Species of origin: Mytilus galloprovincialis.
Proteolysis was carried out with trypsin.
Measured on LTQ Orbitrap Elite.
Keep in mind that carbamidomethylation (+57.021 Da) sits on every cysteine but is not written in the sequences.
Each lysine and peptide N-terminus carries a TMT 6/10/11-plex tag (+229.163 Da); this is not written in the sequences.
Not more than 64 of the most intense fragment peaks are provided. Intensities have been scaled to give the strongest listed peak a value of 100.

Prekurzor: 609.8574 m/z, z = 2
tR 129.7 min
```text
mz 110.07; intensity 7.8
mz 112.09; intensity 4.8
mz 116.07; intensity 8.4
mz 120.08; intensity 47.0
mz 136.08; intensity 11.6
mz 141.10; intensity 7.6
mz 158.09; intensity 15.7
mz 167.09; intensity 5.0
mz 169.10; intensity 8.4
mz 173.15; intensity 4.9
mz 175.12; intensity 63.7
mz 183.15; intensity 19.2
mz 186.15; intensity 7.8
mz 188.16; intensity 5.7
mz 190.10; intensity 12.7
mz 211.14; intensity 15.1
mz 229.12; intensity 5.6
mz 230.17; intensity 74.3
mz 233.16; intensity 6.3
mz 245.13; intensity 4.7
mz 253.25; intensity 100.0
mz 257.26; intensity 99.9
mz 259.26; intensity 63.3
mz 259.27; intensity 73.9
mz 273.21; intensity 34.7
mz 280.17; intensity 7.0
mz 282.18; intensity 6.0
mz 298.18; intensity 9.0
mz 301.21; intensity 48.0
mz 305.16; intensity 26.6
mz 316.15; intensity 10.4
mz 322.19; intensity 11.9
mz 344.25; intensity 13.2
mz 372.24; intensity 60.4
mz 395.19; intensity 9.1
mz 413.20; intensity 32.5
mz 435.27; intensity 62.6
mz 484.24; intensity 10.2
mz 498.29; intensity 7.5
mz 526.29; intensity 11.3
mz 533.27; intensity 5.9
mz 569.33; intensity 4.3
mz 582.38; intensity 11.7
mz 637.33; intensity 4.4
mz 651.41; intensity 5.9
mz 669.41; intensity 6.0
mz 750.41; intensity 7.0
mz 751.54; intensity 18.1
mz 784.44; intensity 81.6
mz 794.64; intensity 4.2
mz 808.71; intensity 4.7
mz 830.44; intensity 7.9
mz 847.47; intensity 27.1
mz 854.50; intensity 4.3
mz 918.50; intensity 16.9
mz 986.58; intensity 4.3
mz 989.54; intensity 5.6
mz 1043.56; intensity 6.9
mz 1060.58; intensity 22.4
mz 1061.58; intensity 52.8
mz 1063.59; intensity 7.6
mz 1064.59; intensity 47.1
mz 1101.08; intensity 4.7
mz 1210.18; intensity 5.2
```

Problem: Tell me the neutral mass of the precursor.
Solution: It is 1217.700 Da, since (m/z − 1.00728) × 2 gives that value.

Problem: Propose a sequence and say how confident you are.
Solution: AAPLSDIFR [near certain]

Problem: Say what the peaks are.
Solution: 112.09 [immonium R-NH3]; 120.08 [immonium F]; 158.09 [y1-NH3]; 175.12 [y1]; 230.17 [whole tag]; 273.21 [a1]; 280.17 [int PLS-H2O]; 282.18 [int APL]; 298.18 [int PLS]; 301.21 [b1]; 305.16 [y2-NH3]; 316.15 [int LSD]; 322.19 [y2]; 344.25 [a2]; 372.24 [b2]; 413.20 [int PLSD]; 435.27 [y3]; 526.29 [int PLSDI]; 533.27 [y4-NH3]; 582.38 [b4]; 637.33 [y5]; 651.41 [b5-H2O]; 669.41 [b5]; 750.41 [y6]; 784.44 [b6]; 830.44 [y7-NH3]; 847.47 [y7]; 918.50 [y8]

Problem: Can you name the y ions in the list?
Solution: y1, y2, y3, y5, y6, y7 and y8.

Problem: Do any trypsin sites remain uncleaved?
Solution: Zero missed sites.

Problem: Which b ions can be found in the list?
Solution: b1, b2, b4, b5 and b6.

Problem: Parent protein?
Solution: Uncharacterized protein (MGAL_10B076708, A0A8B6G3W0), residues 563 to 571.